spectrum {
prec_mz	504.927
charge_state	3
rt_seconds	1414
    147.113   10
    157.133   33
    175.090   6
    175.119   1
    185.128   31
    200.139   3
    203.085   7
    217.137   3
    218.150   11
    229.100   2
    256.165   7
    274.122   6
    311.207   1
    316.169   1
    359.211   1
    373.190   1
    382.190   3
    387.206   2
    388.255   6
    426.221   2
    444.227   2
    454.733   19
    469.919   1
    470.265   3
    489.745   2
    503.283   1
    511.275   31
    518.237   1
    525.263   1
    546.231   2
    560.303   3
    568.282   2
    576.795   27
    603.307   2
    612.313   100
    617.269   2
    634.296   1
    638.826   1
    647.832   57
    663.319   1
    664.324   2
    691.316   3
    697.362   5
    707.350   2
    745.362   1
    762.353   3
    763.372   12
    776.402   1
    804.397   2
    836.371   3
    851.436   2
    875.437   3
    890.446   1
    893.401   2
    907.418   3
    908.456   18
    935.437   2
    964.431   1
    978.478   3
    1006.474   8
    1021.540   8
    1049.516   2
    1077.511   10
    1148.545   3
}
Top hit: no reliable match

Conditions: Source organism: Arabidopsis thaliana. Protein cleavage by trypsin.